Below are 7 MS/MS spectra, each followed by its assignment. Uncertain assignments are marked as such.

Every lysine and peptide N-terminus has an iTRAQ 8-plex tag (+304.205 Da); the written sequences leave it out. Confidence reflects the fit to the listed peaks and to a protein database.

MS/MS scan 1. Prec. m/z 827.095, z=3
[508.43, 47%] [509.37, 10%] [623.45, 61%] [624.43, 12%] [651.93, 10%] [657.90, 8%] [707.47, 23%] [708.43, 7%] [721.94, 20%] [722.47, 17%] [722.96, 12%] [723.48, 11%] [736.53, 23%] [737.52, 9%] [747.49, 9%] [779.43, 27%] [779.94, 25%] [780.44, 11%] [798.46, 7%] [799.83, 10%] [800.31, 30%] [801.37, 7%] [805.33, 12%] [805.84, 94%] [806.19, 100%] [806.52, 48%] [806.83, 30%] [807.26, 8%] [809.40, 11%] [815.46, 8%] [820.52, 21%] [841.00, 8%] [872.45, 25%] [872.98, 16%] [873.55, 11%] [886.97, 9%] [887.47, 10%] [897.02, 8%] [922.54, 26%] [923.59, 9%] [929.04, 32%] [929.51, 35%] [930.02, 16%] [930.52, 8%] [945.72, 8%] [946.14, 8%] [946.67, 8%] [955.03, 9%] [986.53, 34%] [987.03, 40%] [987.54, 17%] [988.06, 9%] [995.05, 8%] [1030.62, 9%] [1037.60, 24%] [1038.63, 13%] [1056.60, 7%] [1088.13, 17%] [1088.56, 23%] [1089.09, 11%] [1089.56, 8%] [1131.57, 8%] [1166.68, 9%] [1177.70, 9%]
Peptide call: SVSELPIM[Oxidation]HQDWLN[Deamidated]GK (confident, 99%)
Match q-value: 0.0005
Precursor neutral mass: 2478.263 Da
Peak identities: 508.43 -> y2, 509.37 -> y2+i, 623.45 -> y3, 624.43 -> y3+i, 651.93 -> y8^2, 657.90 -> b9^2, 707.47 -> b4, 708.43 -> b4+i, 721.94 -> b10^2, 736.53 -> y4, 737.52 -> y4+i, 779.43 -> b11^2, 820.52 -> b5, 872.45 -> b12^2, 886.97 -> y12^2, 922.54 -> y5, 923.59 -> y5+i, 929.04 -> b13^2, 986.53 -> b14^2, 995.05 -> y14^2, 1030.62 -> b7, 1037.60 -> y6, 1038.63 -> y6+i, 1177.70 -> b8

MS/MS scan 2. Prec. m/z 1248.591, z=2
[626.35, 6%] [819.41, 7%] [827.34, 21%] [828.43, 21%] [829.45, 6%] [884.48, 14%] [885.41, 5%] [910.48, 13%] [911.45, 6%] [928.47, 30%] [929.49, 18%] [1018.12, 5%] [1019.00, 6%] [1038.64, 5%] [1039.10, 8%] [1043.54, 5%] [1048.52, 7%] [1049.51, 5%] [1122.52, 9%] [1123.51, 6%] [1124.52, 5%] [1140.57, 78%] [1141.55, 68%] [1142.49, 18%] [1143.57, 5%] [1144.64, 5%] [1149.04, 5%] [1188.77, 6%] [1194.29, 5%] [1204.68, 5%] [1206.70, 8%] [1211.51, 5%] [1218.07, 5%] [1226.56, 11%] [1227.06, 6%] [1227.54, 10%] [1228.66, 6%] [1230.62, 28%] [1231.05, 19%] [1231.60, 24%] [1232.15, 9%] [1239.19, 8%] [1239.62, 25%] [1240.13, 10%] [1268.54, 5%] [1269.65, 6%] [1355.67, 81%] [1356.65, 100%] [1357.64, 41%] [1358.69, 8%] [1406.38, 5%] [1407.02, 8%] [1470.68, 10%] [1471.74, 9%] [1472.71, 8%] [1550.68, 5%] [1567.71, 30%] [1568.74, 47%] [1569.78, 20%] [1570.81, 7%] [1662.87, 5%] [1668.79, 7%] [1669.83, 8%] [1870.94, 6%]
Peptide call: SSFSNTPN[Deamidated]SGYTQSQFNAPR with an M+1 precursor (fairly confident, 90%)
Precursor neutral mass: 2495.167 Da (M+1 peak)
Peak identities: 626.35 -> b3, 819.41 -> y7, 827.34 -> b5, 910.48 -> b6-18, 928.47 -> b6, 1043.54 -> y19-18^2, 1048.52 -> y9, 1049.51 -> y9+i, 1122.52 -> b8-18, 1140.57 -> b8, 1141.55 -> b8+i, 1211.51 -> y10, 1227.54 -> b9, 1228.66 -> b9+i, 1239.19 -> precursor-18^2, 1268.54 -> y11, 1355.67 -> y12, 1470.68 -> y13, 1471.74 -> y13+i, 1550.68 -> y14-17, 1567.71 -> y14, 1668.79 -> y15, 1669.83 -> y15+i

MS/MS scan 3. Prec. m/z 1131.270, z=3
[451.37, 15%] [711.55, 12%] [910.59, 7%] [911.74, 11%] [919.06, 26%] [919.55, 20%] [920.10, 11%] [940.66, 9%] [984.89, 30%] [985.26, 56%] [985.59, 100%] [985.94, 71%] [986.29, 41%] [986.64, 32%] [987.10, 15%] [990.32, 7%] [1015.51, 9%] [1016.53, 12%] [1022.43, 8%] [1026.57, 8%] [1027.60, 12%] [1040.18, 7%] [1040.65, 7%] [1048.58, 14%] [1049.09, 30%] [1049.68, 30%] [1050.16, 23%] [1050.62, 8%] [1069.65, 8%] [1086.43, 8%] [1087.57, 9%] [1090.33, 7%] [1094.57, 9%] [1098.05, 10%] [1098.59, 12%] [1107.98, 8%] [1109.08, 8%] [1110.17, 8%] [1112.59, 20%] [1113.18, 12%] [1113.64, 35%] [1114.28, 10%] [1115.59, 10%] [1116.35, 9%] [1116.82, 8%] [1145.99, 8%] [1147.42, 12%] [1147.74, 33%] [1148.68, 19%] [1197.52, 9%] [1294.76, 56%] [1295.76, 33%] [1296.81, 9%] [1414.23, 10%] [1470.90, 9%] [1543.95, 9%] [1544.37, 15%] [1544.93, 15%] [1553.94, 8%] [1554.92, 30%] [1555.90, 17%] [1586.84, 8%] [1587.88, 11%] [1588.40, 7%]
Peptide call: GQLTTDQVFPYPSVLNEEQTQFLK with an M+1 precursor (fairly confident, 90%)
Precursor neutral mass: 3390.788 Da (M+1 peak)
Peak identities: 451.37 -> y1, 711.55 -> y3, 919.06 -> y13^2, 940.66 -> y5, 1040.18 -> y15-18^2, 1048.58 -> b7, 1049.09 -> y15^2, 1098.05 -> b17^2, 1113.64 -> y16-18^2, 1147.74 -> b8, 1148.68 -> b8+i, 1294.76 -> b9, 1295.76 -> b9+i, 1414.23 -> b22^2, 1470.90 -> b23^2, 1553.94 -> y10, 1554.92 -> b11, 1555.90 -> b11+i

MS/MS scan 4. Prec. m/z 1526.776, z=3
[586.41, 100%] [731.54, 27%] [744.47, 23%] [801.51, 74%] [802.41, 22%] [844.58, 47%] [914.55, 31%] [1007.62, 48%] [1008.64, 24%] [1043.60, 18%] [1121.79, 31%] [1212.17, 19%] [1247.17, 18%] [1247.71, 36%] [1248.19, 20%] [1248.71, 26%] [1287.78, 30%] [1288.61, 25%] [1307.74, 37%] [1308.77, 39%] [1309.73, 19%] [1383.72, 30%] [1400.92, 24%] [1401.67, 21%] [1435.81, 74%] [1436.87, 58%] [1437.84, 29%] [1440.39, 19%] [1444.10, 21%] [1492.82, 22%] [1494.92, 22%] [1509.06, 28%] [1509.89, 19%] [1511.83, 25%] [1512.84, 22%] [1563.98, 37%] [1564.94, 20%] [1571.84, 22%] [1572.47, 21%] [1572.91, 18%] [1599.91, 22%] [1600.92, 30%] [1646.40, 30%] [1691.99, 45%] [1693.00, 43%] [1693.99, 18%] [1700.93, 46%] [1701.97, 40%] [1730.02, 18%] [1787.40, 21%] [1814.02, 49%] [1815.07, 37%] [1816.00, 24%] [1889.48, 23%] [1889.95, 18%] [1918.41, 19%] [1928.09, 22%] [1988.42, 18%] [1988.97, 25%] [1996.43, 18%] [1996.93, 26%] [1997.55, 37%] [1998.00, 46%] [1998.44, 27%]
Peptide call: QGQIIYNWQGAQSTQ[Deamidated]DEVAASAILTAQLDEELGGTPVQSR (doubtful, 35%); alternatively QGQIIYNWQGAQ[Deamidated]STQDEVAASAILTAQLDEELGGTPVQSR (doubtful, 20%); alternatively QGQIIYNWQ[Deamidated]GAQSTQDEVAASAILTAQLDEELGGTPVQSR (doubtful, 15%); alternatively QGQIIYNWQGAQSTQDEVAASAILTAQLDEELGGTPVQSR with an M+1 precursor (doubtful, 10%)
Precursor neutral mass: 4577.306 Da
Peak identities (best match): 586.41 -> y5, 731.54 -> b4, 744.47 -> y7, 801.51 -> y8, 802.41 -> y8+i, 844.58 -> b5, 914.55 -> y9, 1007.62 -> b6, 1008.64 -> b6+i, 1043.60 -> y10, 1121.79 -> b7, 1212.17 -> b19^2, 1247.71 -> b20^2, 1287.78 -> y12, 1288.61 -> y12+i, 1307.74 -> b8, 1400.92 -> y27^2 or y13, 1435.81 -> b9, 1436.87 -> b9+i, 1444.10 -> y28^2, 1492.82 -> b10, 1511.83 -> y14-17, 1512.84 -> y14-17+i, 1563.98 -> b11, 1564.94 -> b11+i, 1572.47 -> y31^2, 1599.91 -> y15, 1646.40 -> b28^2, 1691.99 -> b12, 1693.00 -> b12+i, 1700.93 -> y16, 1701.97 -> y16+i, 1814.02 -> y17, 1815.07 -> y17+i, 1889.48 -> b32^2, 1918.41 -> b33^2, 1996.93 -> b35^2, 1998.00 -> y19

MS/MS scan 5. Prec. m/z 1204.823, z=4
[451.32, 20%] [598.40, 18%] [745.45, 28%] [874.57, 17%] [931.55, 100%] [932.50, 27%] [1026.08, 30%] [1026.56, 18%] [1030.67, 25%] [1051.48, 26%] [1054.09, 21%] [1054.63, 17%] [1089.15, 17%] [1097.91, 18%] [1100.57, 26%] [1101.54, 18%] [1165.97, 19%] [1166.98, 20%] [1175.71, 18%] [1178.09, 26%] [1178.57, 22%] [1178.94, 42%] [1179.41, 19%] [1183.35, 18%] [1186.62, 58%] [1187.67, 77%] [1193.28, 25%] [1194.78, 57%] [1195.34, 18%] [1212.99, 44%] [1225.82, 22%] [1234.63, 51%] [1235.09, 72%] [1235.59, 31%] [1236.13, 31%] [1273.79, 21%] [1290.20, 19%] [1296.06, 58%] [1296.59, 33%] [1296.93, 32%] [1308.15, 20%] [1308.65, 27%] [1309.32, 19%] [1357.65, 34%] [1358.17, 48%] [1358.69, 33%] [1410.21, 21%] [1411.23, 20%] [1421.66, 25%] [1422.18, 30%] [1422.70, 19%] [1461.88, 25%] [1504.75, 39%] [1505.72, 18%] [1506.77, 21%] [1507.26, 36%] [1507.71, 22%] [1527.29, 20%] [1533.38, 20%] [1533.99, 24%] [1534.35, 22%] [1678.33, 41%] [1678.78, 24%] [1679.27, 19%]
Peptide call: DYGPRPDADSESDN[Deamidated]SDNNTIFVQGLGEGVSTDQVGEFFK (doubtful, 20%); alternatively DYGPRPDADSESDNSDN[Deamidated]NTIFVQGLGEGVSTDQVGEFFK (doubtful, 20%); alternatively DYGPRPDADSESDNSDNN[Deamidated]TIFVQGLGEGVSTDQVGEFFK (doubtful, 20%); alternatively DYGPRPDADSESDNSDNNTIFVQGLGEGVSTDQVGEFFK with an M+1 precursor (doubtful, 10%)
Precursor neutral mass: 4815.263 Da
Peak identities (best match): 451.32 -> y1, 598.40 -> y2, 745.45 -> y3, 874.57 -> y4, 931.55 -> y5, 932.50 -> y5+i, 1030.67 -> y6, 1051.48 -> y17^2, 1178.94 -> b19^2, 1235.09 -> b20^2, 1273.79 -> y8, 1308.65 -> b21^2, 1358.17 -> b22^2, 1422.18 -> b23^2, 1461.88 -> y10, 1507.26 -> b25^2, 1507.71 -> b11, 1678.33 -> b29^2

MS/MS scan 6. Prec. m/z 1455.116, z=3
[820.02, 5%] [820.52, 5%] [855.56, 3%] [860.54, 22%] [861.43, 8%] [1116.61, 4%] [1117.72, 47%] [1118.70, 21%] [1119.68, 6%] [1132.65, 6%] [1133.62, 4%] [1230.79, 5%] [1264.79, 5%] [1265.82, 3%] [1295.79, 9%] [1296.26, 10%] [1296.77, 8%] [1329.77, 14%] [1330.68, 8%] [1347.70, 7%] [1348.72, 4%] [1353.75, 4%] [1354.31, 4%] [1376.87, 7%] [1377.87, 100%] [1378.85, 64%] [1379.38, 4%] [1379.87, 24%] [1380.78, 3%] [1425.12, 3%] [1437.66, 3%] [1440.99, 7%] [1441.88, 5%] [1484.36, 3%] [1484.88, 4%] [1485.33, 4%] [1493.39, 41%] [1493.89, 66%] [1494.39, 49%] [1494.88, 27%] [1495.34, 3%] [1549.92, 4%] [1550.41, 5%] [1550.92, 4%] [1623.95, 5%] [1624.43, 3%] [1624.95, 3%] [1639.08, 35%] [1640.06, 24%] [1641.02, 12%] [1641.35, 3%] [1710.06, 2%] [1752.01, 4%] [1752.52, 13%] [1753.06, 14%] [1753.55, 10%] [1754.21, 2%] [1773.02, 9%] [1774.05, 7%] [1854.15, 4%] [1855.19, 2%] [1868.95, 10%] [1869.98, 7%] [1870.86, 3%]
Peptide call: ASPATQPPPLLPPSN[Deamidated]PGPDATVVGSAPTPLLPPSATAAAK (tentative, 50%); alternatively ASPATQPPPLLPPSNPGPDATVVGSAPTPLLPPSATAAAK with an M+1 precursor (doubtful, 10%); alternatively ASPATQ[Deamidated]PPPLLPPSNPGPDATVVGSAPTPLLPPSATAAAK (doubtful, 5%)
Precursor neutral mass: 4362.326 Da
Peak identities (best match): 820.02 -> y14^2, 855.56 -> y15^2, 860.54 -> b6, 861.43 -> b6+i, 1117.72 -> y9, 1118.70 -> y9+i, 1230.79 -> y10, 1264.79 -> b10, 1265.82 -> b10+i, 1295.79 -> y25^2, 1354.31 -> b26-18^2, 1377.87 -> b11, 1378.85 -> b11+i, 1440.99 -> y12, 1441.88 -> y12+i, 1484.88 -> y29-18^2, 1493.89 -> y29^2, 1550.41 -> y30^2, 1623.95 -> b31^2, 1639.08 -> y14, 1640.06 -> y14+i, 1710.06 -> y15, 1752.52 -> y34^2, 1854.15 -> y17, 1855.19 -> y17+i

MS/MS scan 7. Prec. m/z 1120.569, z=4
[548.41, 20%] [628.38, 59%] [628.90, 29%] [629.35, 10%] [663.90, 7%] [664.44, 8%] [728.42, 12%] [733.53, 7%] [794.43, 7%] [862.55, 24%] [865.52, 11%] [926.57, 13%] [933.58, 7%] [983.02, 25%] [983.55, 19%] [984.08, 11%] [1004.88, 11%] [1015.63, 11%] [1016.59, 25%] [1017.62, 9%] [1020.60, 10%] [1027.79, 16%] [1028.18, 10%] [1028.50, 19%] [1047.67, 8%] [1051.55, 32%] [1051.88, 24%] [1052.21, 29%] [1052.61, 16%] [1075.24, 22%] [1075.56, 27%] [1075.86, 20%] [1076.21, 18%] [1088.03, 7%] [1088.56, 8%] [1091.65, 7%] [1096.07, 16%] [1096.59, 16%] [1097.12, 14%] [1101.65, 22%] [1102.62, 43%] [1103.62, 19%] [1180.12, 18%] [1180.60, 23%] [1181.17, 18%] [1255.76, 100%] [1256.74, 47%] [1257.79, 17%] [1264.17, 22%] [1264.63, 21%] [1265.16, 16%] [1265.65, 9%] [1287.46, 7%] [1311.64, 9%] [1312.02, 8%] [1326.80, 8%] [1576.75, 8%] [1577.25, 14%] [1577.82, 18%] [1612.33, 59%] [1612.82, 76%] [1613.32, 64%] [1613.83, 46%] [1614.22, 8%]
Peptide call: AEPEKSEGAAEEQPEPAPAPEQEAAAPGPAAGGEAPK with an M+1 precursor (tentative, 50%); alternatively AEPEKSEGAAEEQ[Deamidated]PEPAPAPEQEAAAPGPAAGGEAPK (doubtful, 20%); alternatively AEPEKSEGAAEEQPEPAPAPEQ[Deamidated]EAAAPGPAAGGEAPK (doubtful, 15%)
Precursor neutral mass: 4478.247 Da (M+1 peak)
Peak identities (best match): 548.41 -> y2, 628.38 -> y11^2, 663.90 -> y12^2, 862.55 -> y6, 933.58 -> y7, 983.02 -> b13^2, 1096.07 -> y21^2 or b15^2, 1101.65 -> y9, 1180.12 -> b17^2, 1255.76 -> y11, 1256.74 -> y11+i, 1264.17 -> b19^2, 1326.80 -> y12, 1577.25 -> b25^2, 1612.33 -> b26^2

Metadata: The sample comes from Rattus norvegicus. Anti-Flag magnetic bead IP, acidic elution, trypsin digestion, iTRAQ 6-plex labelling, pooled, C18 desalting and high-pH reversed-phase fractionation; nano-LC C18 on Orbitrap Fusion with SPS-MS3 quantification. Sample details: strain: Sprague Dawley; material: primary neonatal cardiomyocytes; treatment: anti-Flag immunoprecipitation; medium: DMEM/F12 with 10% fetal bovine serum; mixed conditions: 3 Flag-MEF2A transfected and 3 non-transfected control IPs. Cleaved with trypsin. The mass spectrometer used was Orbitrap Fusion, with CID as the fragmentation method. Low-resolution MS/MS; allow 0.5 m/z on fragment masses.